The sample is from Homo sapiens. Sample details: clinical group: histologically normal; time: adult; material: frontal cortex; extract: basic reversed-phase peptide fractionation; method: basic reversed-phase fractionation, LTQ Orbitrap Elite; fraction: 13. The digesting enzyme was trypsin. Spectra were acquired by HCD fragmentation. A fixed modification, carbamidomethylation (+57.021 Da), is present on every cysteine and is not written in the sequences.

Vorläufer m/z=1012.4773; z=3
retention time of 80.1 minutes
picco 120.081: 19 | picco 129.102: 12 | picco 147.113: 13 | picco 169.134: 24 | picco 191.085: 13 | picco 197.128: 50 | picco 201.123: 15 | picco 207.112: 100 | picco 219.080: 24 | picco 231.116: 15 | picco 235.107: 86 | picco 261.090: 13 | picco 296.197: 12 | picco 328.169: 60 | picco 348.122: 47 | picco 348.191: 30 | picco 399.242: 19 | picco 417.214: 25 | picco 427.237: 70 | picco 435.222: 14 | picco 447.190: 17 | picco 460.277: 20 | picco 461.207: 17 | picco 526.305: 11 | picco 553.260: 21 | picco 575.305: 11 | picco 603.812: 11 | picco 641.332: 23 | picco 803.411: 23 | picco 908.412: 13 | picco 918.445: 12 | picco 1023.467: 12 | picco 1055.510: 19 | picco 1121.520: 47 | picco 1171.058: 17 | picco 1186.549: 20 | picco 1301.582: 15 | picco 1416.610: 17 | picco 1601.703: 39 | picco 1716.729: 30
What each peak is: 147.113 = y1 +K, 460.277 = y4 +ELA, 575.305 = y5 +D, 803.411 = y7 +VE, 918.445 = y8 +D, 1055.510 = y9 +H, 1186.549 = y10 +M, 1301.582 = y11 +D, 1416.610 = y12 +D, 1601.703 = y14 +GK, 1716.729 = y15 +N[+0.9840], 908.412 = y16++ +V, 1023.467 = y18++ +MV, 1171.058 = y21++ +VPV, 235.107 = b2 +SF, 348.191 = b3 +I, 435.222 = b4 +S, 1121.520 = b10, 129.102 = y1-H2O, 201.123 = y2-NH3, 417.214 = b4-H2O, 207.112 = a2, 169.134 = int VP-CO, 191.085 = int SM-CO, 197.128 = int VP, 219.080 = int SM, 231.116 = int VM, 261.090 = int ME, 296.197 = int VPV, 328.169 = int PVM, 348.122 = int SME, 427.237 = int VPVM, 447.190 = int SMEV, 461.207 = int ISME, 526.305 = int PVMVV, 641.332 = int PVMVVN[+0.9840], 120.081 = immonium F
Possible peptides:
1. SFISMEVPVMVVN[+0.9840]GKDDMHDVEDELAK | 99%
Mods: deamidation on N13; Chemical formula: C130H207N31O46S3; Calculated monoisotopic mass: 3034.3974 Da; Precursor error: +4.2 ppm; Protein: Gamma-adducin (ADD3, Q9UEY8); Residues: 618-644; Protein's organism: Homo sapiens; Neutral mass: 3034.410 Da